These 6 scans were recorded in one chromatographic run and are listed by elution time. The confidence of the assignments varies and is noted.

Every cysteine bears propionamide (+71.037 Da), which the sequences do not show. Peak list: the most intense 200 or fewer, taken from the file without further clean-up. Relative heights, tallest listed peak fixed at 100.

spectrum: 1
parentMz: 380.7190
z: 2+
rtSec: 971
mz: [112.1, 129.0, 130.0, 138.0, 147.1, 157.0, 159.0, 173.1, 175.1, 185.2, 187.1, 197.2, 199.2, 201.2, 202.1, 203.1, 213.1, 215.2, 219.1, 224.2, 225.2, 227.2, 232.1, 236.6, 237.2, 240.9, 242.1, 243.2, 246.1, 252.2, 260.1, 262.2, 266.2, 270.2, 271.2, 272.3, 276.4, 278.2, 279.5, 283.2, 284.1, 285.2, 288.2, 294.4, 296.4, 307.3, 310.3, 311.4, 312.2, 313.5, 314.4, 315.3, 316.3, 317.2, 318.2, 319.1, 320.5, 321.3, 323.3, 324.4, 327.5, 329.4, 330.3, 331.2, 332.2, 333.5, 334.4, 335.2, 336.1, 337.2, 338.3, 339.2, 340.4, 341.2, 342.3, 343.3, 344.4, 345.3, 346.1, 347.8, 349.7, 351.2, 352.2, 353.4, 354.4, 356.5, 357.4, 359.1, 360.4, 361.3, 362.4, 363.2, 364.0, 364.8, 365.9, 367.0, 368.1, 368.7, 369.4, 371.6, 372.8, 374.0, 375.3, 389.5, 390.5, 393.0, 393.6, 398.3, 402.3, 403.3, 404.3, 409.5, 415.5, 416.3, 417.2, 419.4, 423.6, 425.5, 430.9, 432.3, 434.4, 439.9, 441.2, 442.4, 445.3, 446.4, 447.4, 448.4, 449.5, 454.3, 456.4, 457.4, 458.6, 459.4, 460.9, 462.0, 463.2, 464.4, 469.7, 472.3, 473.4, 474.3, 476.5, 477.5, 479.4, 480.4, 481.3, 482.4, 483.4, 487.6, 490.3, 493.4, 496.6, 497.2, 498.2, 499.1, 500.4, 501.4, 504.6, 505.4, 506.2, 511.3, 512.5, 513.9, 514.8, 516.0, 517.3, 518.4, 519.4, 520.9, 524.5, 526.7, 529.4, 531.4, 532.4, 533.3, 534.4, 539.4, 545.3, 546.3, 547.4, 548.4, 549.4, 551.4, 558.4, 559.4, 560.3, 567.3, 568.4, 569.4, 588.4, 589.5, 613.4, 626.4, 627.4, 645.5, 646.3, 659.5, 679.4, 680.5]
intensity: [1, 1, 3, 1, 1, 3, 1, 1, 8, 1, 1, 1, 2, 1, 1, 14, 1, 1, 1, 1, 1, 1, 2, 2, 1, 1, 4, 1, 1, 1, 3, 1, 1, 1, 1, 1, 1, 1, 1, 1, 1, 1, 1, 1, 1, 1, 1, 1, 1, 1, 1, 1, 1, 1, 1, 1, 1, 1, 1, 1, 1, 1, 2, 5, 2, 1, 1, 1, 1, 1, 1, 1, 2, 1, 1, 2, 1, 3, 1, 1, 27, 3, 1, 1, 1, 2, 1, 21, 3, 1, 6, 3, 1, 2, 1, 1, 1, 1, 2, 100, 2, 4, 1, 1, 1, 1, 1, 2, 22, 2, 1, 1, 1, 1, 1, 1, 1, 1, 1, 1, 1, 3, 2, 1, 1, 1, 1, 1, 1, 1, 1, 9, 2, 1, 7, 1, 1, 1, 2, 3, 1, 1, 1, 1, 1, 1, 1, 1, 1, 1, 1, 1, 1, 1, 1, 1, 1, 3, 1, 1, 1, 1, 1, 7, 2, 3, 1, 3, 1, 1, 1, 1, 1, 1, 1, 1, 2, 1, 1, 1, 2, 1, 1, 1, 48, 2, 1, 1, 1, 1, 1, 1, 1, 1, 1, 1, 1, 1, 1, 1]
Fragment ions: 345.3: y3; 402.3: y4; 558.4: y6; 330.3: y7²⁺; 203.1: b2; 260.1: b3; 359.1: b4; 157.0: y1-H2O; 242.1: b3-H2O; 331.2: a4; 371.6: precursor-H2O²⁺; 403.3: y4+i; 559.4: y6+i
Shortlist:
* TTGVGLGR (confidence 0.98)
Precursor error: -0.6 ppm; Measured neutral mass: 759.423 Da

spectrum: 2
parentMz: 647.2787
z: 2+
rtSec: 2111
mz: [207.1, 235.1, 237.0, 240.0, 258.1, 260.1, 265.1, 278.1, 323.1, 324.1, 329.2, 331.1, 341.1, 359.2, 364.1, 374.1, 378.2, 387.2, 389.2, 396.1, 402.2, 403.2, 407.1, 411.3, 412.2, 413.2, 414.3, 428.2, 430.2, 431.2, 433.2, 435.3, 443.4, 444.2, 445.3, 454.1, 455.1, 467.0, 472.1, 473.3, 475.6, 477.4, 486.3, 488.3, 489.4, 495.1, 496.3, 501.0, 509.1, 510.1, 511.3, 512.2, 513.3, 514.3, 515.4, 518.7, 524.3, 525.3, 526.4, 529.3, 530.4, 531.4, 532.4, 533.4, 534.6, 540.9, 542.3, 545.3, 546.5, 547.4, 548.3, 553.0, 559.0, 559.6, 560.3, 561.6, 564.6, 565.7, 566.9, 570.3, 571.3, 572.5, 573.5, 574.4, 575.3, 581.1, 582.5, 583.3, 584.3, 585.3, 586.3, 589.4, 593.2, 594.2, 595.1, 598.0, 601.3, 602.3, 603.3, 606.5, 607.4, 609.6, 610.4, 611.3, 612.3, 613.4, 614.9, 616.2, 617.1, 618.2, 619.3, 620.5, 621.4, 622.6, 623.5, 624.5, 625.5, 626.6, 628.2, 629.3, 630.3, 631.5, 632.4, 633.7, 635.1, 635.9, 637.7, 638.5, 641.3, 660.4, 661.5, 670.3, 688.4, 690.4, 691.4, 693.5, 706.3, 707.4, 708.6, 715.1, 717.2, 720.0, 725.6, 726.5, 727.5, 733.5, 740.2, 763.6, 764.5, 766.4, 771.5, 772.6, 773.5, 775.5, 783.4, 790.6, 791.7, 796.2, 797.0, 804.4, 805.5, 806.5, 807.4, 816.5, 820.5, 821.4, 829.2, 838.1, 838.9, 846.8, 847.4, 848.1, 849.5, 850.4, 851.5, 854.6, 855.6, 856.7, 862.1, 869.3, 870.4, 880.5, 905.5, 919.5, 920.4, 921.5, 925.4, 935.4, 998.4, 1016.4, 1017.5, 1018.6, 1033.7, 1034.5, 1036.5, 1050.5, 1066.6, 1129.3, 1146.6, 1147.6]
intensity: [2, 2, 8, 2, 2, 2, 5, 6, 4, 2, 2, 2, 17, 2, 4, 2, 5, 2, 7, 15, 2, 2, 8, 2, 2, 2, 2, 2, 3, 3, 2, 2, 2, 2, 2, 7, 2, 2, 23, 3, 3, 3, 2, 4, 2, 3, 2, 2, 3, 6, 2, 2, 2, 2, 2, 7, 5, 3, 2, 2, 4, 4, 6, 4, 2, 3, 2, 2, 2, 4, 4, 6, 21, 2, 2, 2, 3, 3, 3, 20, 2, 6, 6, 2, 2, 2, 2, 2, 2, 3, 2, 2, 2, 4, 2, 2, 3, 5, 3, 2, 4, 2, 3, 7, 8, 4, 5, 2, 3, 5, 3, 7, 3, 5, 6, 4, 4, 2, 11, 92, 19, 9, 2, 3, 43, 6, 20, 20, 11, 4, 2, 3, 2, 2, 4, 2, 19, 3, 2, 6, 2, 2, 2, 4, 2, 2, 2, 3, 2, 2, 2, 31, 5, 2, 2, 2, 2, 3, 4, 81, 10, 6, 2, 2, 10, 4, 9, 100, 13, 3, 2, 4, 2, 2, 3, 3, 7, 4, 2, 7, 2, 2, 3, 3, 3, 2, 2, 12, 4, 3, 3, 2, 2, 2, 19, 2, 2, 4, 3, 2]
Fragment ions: 278.1: y2; 407.1: y3; 570.3: y4; 641.3: y5; 804.4: y6; 935.4: y7; 1036.5: y8; 258.1: b2; 359.2: b3; 1016.4: b8; 389.2: y3-H2O; 341.1: b3-H2O; 472.1: b4-H2O; 706.3: b6-H2O; 869.3: b7-H2O; 998.4: b8-H2O; 638.5: precursor-H2O²⁺; 571.3: y4+i; 707.4: b6-H2O+i; 805.5: y6+i
Shortlist:
* EQTMYAYEMK (confidence 0.99)
Precursor error: +0.9 ppm; Measured neutral mass: 1292.543 Da

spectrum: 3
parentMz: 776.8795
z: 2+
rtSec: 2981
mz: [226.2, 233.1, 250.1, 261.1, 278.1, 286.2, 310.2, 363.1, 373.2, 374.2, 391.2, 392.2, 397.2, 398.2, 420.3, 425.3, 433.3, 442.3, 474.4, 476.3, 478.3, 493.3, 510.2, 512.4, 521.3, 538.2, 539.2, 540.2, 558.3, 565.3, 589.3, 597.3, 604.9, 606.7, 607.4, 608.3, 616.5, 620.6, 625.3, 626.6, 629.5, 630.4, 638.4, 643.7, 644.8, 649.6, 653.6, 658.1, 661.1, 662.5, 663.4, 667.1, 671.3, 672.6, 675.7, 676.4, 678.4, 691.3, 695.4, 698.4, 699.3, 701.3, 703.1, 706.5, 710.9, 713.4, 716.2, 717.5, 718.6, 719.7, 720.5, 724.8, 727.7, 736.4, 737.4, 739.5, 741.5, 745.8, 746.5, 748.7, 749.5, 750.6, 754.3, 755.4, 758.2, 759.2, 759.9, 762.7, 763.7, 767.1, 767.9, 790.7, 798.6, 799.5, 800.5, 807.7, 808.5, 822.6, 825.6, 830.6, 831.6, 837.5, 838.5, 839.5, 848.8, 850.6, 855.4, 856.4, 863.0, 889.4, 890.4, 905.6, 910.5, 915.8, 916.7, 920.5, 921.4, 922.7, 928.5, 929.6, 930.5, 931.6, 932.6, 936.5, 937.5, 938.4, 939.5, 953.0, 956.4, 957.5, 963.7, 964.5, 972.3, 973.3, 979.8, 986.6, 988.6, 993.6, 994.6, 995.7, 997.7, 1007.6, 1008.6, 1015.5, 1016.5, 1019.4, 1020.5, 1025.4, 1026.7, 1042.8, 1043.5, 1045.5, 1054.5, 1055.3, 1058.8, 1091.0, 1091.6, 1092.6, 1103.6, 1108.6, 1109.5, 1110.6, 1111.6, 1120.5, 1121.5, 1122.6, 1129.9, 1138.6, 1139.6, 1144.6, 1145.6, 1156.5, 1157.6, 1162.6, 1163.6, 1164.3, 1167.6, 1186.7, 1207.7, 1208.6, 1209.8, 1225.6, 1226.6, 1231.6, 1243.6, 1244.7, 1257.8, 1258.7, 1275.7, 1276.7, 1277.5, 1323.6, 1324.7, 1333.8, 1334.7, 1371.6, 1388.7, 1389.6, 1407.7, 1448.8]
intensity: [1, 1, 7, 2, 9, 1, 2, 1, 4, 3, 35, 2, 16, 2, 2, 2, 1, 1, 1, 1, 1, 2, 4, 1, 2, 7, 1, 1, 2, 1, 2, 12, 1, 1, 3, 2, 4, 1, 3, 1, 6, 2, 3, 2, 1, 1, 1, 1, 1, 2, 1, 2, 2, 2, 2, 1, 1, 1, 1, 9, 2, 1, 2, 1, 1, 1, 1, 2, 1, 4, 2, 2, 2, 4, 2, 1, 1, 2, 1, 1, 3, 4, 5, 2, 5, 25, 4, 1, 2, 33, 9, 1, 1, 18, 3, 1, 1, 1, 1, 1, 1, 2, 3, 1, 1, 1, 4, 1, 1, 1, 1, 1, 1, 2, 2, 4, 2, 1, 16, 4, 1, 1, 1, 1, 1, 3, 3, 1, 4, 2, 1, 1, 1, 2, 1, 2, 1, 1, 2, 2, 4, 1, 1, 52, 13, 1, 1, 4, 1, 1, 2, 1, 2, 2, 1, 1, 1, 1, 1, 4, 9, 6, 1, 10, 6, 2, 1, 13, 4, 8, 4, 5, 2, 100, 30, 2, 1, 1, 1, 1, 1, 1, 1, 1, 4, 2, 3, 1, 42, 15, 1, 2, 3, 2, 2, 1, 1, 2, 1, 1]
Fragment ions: no ion series assigned
Shortlist: none found
Measured neutral mass: 1551.744 Da

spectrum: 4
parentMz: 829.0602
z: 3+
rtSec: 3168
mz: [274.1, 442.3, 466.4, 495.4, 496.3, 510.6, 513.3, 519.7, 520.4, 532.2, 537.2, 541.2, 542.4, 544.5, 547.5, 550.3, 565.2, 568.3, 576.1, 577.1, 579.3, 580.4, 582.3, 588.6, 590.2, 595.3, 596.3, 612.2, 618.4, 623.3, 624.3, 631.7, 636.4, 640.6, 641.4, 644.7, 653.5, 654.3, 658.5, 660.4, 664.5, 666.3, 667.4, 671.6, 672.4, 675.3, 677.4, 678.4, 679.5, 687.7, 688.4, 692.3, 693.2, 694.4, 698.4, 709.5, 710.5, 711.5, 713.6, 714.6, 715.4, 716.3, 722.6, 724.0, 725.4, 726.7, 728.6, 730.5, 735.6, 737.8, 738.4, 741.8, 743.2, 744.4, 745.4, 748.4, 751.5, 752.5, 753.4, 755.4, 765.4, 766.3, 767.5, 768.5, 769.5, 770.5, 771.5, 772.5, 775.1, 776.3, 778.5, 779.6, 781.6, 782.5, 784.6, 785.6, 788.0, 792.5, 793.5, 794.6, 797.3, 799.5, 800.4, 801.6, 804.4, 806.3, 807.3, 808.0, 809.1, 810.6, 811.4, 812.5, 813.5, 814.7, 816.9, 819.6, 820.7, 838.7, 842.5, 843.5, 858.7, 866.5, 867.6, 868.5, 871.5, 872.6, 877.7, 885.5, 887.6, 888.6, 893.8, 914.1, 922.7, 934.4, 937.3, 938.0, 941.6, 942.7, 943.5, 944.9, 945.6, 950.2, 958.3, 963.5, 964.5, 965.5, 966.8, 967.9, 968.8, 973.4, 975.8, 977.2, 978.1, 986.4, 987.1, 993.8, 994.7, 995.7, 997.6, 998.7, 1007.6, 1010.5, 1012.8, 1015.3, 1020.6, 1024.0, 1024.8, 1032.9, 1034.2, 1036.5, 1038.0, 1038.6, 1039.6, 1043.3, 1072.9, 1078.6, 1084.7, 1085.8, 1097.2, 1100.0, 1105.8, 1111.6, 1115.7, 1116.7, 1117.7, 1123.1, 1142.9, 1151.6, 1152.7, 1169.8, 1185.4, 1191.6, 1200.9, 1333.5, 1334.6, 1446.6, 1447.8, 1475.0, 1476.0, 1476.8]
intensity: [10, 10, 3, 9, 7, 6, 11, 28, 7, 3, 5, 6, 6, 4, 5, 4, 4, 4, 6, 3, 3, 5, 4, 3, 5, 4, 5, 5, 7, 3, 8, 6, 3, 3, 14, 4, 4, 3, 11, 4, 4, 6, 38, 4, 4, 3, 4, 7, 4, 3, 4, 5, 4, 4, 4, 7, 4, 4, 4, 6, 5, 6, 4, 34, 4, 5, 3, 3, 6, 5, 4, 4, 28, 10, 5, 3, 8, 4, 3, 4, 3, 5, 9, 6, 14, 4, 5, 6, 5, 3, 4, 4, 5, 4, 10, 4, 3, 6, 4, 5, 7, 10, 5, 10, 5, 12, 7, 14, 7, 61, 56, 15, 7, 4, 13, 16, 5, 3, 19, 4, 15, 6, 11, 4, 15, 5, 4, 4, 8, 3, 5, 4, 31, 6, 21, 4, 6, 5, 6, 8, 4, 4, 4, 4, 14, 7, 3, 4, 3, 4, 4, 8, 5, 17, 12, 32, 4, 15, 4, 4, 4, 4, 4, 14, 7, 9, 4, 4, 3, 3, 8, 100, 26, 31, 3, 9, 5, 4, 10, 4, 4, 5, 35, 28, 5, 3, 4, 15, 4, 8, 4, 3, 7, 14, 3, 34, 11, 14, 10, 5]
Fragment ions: no ion series assigned
Shortlist: none found
Measured neutral mass: 2484.159 Da

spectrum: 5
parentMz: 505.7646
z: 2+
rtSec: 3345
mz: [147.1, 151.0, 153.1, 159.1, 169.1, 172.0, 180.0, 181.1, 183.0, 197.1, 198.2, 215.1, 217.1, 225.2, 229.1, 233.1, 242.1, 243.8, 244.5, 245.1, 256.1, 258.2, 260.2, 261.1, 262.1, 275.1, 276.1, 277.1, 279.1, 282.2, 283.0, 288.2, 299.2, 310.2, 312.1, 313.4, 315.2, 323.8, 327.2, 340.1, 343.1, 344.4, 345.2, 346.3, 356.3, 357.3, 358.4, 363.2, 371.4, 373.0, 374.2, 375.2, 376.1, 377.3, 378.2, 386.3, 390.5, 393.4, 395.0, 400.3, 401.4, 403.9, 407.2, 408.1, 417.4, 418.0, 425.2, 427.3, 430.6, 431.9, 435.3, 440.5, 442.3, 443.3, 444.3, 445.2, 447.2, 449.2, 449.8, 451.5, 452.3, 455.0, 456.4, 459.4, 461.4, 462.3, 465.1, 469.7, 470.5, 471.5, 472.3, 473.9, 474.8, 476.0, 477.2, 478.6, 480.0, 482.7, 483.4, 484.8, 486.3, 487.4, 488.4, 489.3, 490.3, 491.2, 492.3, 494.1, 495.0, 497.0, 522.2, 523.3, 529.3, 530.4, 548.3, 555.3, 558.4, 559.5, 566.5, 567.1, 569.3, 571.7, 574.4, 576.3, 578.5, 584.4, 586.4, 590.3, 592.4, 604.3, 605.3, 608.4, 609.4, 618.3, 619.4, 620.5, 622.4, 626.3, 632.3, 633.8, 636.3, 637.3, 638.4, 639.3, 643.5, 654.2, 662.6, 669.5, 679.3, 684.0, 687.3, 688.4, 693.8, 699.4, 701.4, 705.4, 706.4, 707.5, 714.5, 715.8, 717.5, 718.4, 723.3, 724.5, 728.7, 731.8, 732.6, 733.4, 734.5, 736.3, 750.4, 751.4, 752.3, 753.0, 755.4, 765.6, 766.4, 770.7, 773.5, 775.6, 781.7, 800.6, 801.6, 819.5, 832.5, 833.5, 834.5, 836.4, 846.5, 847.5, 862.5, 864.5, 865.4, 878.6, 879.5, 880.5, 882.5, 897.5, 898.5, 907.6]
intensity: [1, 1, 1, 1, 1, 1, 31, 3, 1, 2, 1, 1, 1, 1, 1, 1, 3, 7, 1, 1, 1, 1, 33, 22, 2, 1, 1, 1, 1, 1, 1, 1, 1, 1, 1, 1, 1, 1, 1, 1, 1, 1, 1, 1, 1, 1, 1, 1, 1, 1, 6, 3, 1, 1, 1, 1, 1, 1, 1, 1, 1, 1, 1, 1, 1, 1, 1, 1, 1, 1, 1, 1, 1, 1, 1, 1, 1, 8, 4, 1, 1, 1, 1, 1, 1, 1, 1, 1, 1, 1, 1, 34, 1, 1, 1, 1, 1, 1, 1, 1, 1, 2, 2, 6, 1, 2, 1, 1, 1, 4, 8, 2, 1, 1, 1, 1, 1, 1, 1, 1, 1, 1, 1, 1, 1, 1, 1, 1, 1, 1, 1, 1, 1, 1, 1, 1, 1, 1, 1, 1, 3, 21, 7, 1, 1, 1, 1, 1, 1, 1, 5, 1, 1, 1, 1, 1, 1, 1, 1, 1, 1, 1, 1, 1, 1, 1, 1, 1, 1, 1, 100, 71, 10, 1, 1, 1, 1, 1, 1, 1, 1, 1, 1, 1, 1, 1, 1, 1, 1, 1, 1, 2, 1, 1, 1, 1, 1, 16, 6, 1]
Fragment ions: 260.2: y2; 864.5: b7; 242.1: y2-H2O; 374.2: b3-H2O; 497.0: precursor-H2O²⁺; 865.4: b7+i
Shortlist:
* DYLMDLLK (confidence 0.60)
* something else (confidence 0.40)
Measured neutral mass: 1009.515 Da

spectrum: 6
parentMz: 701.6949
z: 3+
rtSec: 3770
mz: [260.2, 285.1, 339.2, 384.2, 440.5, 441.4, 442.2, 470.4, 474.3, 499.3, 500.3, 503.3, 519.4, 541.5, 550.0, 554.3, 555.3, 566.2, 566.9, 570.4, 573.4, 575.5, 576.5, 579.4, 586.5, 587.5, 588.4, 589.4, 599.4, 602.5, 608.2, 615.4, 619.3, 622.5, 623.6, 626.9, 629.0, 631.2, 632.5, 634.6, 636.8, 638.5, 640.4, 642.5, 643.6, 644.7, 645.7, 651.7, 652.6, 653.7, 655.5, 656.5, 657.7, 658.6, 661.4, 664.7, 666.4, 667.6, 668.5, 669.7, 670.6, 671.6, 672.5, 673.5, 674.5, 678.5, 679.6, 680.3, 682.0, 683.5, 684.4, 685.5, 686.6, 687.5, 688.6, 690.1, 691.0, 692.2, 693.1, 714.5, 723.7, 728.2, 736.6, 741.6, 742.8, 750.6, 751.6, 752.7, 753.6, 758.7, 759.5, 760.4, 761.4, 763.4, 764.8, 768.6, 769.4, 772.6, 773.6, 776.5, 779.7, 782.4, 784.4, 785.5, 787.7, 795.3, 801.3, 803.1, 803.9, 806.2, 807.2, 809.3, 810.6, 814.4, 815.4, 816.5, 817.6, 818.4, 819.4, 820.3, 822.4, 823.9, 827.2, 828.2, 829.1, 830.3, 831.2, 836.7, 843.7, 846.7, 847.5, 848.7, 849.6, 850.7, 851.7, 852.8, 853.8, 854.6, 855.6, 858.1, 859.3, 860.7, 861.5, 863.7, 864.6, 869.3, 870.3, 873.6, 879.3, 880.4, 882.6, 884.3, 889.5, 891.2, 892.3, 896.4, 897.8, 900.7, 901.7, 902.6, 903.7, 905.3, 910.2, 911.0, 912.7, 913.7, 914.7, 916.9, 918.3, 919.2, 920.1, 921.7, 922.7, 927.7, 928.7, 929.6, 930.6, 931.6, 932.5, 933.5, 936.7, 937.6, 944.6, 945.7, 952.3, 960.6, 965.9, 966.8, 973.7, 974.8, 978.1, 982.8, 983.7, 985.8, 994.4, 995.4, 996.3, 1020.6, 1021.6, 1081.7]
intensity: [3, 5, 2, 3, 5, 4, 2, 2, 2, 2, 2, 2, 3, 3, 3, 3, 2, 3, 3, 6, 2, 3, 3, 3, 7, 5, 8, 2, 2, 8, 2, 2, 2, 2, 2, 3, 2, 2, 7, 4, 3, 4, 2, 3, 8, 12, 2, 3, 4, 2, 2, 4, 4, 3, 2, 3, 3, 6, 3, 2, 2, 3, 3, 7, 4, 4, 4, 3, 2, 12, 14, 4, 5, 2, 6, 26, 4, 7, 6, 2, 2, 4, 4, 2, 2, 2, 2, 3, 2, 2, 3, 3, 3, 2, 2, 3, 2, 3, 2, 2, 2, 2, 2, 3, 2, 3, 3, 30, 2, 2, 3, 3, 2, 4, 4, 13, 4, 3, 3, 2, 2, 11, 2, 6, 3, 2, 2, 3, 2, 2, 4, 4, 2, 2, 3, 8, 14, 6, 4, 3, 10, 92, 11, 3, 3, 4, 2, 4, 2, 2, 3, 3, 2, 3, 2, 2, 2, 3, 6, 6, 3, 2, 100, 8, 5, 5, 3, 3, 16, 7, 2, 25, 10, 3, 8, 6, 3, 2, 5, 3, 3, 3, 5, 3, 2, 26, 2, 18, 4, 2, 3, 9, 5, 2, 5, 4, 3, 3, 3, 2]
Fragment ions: 803.1: y14²⁺; 860.7: y15²⁺; 910.2: y16²⁺; 966.8: y17²⁺; 644.7: y17³⁺
Shortlist:
* GNIVDPDEIIKNYGADTLR (confidence 0.25)
* something else (confidence 0.75)
Measured neutral mass: 2102.063 Da

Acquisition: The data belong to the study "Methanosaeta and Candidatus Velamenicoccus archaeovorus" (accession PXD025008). Recorded for this sample: run type: fraction series; organism: Methanosaeta and Candidatus Velamenicoccus archaeovorus (enrichment culture); material: cells; medium: methanogenic medium with limonene as carbon source; extract: 10 000 S pellet (10kS cells); fraction: gel slice 04. Protein cleavage by trypsin. Note that the data were acquired on LTQ Orbitrap Velos with CID fragmentation. Fragment tolerance: 0.5 m/z.